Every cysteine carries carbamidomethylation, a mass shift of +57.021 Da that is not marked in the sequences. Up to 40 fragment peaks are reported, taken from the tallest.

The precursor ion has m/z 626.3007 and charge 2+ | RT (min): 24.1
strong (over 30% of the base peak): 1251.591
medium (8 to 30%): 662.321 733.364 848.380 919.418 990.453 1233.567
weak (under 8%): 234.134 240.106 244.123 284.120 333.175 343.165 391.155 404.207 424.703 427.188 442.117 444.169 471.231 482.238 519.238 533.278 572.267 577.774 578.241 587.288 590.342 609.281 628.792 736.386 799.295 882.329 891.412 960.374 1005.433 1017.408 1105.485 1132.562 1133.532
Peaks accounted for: y3 +ADK 333.175, y4 +A 404.207, y5 +D 519.238, b5 533.278, b6 +E 662.321, b7 +A 733.364, b8 +D 848.380, b8++ 424.703, b9 +A 919.418, b10 +A 990.453, b11 +D 1105.485, y2-H2O 244.123, y6-H2O 572.267, parent 1251.591
Ranking:
* RVYGGEADAADK (almost certain, 99%)
PTMs: none | Chemical formula: C52H82N16O20 | Intensity explained: 70% | Bonds covered: 7 of 11 | Protein match: Fumarate reductase flavoprotein subunit (frdA, P00363) | Protein's organism: Escherichia coli | Measured neutral mass: 1250.587 Da | Stretches of unproven order: R1-G5

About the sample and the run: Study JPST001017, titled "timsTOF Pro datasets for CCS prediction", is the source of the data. Sample origin: Escherichia coli. Sample details: run type: fraction series; extract: tryptic digest, SCX StageTip fractionation; fraction: SCX fraction 1. enzyme=trypsin. The measurements were made on timsTOF Pro.